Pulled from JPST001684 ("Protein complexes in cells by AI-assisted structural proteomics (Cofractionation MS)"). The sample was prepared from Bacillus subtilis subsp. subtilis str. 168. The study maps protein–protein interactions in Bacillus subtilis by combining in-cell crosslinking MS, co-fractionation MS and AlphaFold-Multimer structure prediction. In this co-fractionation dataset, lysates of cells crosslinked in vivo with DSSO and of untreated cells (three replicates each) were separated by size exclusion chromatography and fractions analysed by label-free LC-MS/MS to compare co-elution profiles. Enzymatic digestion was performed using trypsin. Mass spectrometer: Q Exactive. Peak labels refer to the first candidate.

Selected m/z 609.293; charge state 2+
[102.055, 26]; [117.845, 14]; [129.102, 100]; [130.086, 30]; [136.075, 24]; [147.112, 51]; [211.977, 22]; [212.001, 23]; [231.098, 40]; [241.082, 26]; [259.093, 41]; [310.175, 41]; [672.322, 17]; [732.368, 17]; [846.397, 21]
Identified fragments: 147.112 is y1 +K; 310.175 is y2 +Y; 732.368 is y6; 846.397 is y7 +N; 259.093 is b2 +EE; 129.102 is y1-H2O; 130.086 is y1-NH3; 241.082 is b2-H2O; 102.055 is a1; 231.098 is a2; 136.075 is imm Y
Leading candidate: EELNGHEVYK
ID confidence: 99%
Next best: n/a
Modifications: none | Theoretical neutral mass: 1216.5724 Da | Cleavages seen: 5 of 9 | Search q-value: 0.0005 | Organism: Bacillus subtilis